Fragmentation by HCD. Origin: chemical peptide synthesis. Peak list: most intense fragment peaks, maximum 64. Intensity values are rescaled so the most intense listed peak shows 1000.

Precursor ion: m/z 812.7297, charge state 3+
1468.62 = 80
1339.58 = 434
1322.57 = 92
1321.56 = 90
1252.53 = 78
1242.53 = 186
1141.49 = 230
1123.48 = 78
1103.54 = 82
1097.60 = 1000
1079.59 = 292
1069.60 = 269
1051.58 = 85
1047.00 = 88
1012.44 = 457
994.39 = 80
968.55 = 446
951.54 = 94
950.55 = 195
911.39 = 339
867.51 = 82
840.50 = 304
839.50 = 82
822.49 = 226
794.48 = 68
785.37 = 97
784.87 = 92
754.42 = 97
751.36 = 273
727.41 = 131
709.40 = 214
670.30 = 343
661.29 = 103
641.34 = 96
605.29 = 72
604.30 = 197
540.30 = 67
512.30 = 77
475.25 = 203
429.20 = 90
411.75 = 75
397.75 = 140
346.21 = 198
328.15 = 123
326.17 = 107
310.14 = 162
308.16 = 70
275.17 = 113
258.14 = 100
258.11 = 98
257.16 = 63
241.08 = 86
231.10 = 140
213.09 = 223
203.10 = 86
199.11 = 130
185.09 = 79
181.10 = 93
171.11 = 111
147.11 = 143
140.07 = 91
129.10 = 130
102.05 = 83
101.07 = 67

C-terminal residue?
That is lysine (K).

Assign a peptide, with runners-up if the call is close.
{"ETIIRNIQEPTETC[Carbamidomethyl]FEEAQK": "99%"}

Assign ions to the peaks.
101.07 → immonium Q
102.05 → a1
129.10 → y1-18
147.11 → y1
171.11 → int(PT-28)
181.10 → int(PT-18)
199.11 → int(PT)
203.10 → a2
213.09 → b2-18
231.10 → b2
257.16 → y2-18
258.11 → int(QE)
258.14 → y2-17
275.17 → y2
310.14 → int(EPT-18)
326.17 → b3-18
328.15 → int(EPT)
346.21 → y3
411.75 → b7-18^2+
429.20 → int(PTET)
475.25 → y4
512.30 → int(RNIQ)
540.30 → b9-18^2+
604.30 → y5
661.29 → y11-18^2+
670.30 → y11^2+
709.40 → b6-18
727.41 → b6
751.36 → y6
822.49 → b7-18
840.50 → b7
911.39 → y7
950.55 → b8-18
968.55 → b8
1012.44 → y8
1047.00 → y17^2+
1069.60 → a9
1079.59 → b9-18
1097.60 → b9
1103.54 → y18^2+
1123.48 → y9-18
1141.49 → y9
1242.53 → y10
1321.56 → y11-18
1322.57 → y11-17
1339.58 → y11
1468.62 → y12

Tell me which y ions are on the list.
y1, y2, y3, y4, y5, y6, y7, y8, y9, y10, y11, y12, y17 and y18.

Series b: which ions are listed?
b2, b6, b7, b8 and b9.

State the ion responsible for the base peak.
m/z: 1097.60 | Ion: b9 | Description: the first 9 residues (ETIIRNIQE), charge 1+

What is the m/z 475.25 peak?
m/z 475.25 is assigned as y4, that is, the last 4 residues (EAQK), charge 1+.